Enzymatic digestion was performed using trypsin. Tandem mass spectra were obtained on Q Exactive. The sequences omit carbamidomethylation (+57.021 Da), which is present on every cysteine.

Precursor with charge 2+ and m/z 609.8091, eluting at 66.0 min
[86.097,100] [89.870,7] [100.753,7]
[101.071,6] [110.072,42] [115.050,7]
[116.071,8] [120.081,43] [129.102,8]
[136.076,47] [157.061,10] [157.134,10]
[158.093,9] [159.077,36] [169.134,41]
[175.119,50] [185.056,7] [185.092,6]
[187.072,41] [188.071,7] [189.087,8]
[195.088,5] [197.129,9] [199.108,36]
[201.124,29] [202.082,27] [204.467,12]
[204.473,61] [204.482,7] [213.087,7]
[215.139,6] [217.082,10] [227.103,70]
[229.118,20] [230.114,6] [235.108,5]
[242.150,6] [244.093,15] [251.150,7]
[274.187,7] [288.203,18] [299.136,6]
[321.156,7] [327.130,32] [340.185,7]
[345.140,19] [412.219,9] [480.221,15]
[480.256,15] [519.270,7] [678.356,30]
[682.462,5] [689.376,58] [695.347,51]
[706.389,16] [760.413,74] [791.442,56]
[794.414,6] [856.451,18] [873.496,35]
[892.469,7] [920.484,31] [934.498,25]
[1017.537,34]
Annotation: imm(L/I) 86.097; y6 791.442; y1 175.119; imm(F) 120.081; y8 1017.537; y7 920.484; y5 678.356; b2 202.082; y2 288.203; y1-NH3 158.093; b2-NH3 185.056; int PEL 340.185; b3 299.136
First choice: SNPELFNELR
Confidence: 99%
Alternative assignments: none in contention
Chemical formula: C53H83N15O18; Intensity explained: 29%
Another precursor seems to contribute: VEILHNIDPVSGAAAYR (3+, m/z 608.99): b2 229.118; y4 480.256; y7 695.347; b6 706.389; y8 794.414; b8 934.498